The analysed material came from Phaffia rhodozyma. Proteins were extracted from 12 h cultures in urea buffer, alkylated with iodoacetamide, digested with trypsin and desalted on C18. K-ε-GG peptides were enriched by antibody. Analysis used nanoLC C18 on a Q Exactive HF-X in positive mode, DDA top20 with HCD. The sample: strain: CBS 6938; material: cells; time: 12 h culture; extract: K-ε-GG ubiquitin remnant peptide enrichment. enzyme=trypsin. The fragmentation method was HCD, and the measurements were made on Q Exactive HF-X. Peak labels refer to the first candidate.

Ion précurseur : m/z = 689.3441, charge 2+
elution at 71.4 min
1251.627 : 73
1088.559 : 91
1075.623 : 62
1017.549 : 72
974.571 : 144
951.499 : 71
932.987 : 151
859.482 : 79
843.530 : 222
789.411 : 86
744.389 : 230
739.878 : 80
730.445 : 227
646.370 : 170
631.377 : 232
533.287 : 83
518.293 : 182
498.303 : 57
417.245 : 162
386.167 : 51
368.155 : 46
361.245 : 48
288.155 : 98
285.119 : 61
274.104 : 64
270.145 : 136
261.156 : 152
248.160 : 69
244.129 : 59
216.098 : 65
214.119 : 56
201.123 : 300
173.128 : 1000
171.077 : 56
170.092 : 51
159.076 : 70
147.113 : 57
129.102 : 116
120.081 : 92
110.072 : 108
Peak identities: [(159.076, "b2"), (274.104, "b3"), (533.287, "y4"), (646.370, "y5"), (859.482, "y7"), (1017.549, "y9")]
Candidate: TGDSGTNVLMNLR [90%]
PTMs: none
Molecular formula: C55H96N18O21S
Monoisotopic mass: 1376.6718 Da
Precursor mass error: +1.3 ppm
Intensity explained: 10%
Protein match: SNF2 family DNA-dependent ATPase (A0A0F7SN70)
Location: 793-805
Measured neutral mass: 1376.674 Da
Order not fixed by the main ion series: T1-G2, G5-T6, N7-V8, M10-R13
Likely also present: GGTSTMLVLTGVNK (2+, m/z 689.37): y1 147.113, b3 216.098, y2 261.156, y4 417.245, y5 518.293, y6 631.377, y7 730.445, y8 843.530, y9 974.571, y10 1075.623